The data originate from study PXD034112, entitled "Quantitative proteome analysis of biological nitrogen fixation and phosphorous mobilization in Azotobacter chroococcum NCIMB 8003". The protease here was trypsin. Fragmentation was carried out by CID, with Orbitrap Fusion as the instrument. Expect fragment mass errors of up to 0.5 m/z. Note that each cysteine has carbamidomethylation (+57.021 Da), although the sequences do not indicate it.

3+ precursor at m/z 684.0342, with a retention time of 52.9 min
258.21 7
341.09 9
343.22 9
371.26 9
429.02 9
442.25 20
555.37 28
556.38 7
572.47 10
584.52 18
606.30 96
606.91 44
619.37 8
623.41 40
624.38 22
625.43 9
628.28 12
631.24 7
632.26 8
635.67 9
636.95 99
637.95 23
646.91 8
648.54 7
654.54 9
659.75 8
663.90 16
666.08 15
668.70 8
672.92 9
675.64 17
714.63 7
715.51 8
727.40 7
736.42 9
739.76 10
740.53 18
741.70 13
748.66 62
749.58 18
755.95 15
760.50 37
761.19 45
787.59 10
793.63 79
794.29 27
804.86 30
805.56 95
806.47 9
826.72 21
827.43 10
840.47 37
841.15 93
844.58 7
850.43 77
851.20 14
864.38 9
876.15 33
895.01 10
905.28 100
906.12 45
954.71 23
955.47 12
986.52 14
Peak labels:
623.41: y5
736.42: y6
864.38: y7
748.66: y13 2+
804.86: y14 2+
840.47: y15 2+
905.28: y16 2+
954.71: y17 2+
636.95: y17 3+
371.26: b4
442.25: b5
555.37: b6
714.63: b14 2+
844.58: b16 2+
895.01: b17 2+
556.38: b6 isotope
Proposed peptide: AAVEAIQPGAYDKLPYTSR
Est. probability: 99%
Also possible: none in contention
Molecular formula: C92H144N24O29; Mass error: +13.5 ppm; Intensity explained: 31%; Bond coverage: 10 of 18; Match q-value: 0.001; Measured neutral mass: 2049.081 Da